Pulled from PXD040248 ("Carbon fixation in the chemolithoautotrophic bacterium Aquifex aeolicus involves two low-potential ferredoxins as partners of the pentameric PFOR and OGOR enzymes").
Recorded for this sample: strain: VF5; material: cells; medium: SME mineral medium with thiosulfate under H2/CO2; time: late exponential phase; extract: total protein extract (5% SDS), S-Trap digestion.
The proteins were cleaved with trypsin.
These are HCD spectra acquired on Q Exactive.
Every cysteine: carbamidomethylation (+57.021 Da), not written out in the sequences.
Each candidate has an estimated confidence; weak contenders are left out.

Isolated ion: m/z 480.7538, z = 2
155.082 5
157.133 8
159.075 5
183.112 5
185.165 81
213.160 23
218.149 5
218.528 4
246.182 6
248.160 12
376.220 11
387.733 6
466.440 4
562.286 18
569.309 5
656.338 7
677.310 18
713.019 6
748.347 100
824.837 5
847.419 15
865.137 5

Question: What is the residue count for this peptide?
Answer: Its length is 10 residues.

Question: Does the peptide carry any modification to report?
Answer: No, nothing to report.

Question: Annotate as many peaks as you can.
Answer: a2 (185.165); b2 (213.160); y2 (248.160); y4 (376.220); y6 (562.286); y7 (677.310); y8 (748.347); y9 (847.419)

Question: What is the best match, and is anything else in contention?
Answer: IVADGEGATK (99%)

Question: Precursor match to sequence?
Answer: The error is +0.7 ppm relative to the theoretical m/z of 480.7535.

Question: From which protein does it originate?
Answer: Arginine biosynthesis bifunctional protein ArgJ (argJ, O67100), residues 247 to 256.

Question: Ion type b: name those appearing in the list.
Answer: b2.

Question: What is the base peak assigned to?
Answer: What appears at m/z 748.347 is y8, namely the last 8 residues (ADGEGATK), charge 1+.